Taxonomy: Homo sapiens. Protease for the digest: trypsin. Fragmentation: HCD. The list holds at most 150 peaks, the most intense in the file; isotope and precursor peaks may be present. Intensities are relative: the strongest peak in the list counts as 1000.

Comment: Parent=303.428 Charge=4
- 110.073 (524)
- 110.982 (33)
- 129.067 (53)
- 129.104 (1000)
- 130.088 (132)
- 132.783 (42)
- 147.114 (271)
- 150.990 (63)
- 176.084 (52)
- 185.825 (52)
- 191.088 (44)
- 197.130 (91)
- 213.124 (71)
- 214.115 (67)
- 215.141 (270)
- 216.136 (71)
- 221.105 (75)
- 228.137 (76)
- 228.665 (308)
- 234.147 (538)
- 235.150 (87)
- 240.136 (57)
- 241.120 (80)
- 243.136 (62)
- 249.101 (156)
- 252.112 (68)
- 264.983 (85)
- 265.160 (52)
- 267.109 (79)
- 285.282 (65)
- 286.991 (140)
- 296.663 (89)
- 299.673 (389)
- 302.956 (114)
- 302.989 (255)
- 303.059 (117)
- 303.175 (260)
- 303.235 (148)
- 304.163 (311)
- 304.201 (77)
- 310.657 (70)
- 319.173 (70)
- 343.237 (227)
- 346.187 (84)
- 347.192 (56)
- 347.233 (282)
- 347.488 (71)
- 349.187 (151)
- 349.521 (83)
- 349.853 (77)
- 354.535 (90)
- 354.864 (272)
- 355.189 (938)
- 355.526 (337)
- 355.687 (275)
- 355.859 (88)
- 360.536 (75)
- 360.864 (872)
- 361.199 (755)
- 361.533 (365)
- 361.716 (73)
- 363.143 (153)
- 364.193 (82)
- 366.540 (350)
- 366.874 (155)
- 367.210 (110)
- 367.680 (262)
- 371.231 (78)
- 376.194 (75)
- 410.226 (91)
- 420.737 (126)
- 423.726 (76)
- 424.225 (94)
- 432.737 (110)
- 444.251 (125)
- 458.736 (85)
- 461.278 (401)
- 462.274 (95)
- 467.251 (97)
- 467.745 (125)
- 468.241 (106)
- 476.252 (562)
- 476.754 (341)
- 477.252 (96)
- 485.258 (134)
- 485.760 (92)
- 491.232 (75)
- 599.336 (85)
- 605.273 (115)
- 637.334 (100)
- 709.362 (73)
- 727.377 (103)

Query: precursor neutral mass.
1209.683 Da; that is (m/z − 1.00728) times 4.

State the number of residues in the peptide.
Peptide length = 10 residues.

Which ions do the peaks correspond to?
147.11 [y1], 234.15 [y2], 347.23 [y3], 461.28 [y4], 299.67 [y5++], 727.38 [y6], 364.19 [y6++], 420.74 [y7++], 485.26 [y8++], 366.54 [y9+++], 371.23 [b3], 432.74 [b7++], 129.10 [y1-H2O], 130.09 [y1-NH3], 216.14 [y2-H2O], 444.25 [y4-NH3], 709.36 [y6-H2O], 355.19 [y6-H2O++], 476.25 [y8-H2O++], 423.73 [b7-H2O++], 424.23 [b7-NH3++], 343.24 [a3], 215.14 [int(EI-CO)], 228.14 [int(NL)], 243.14 [int(EI)], 249.10 [int(EH-H2O)], 252.11 [int(HN)], 267.11 [int(EH)], 110.07 [imm. H], 235.15 [y2 13C], 366.87 [y9+++ 13C], 367.21 [y9+++ 13C2], 476.75 [y8-H2O++ 13C], 477.25 [y8-H2O++ 13C2], 485.76 [y8++ 13C]

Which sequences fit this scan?
* LKEIEHNLSK (99%)

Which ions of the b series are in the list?
b3 and b7.

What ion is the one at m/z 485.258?
m/z 485.258 corresponds to y8++, i.e. the last 8 residues (EIEHNLSK), charge 2+.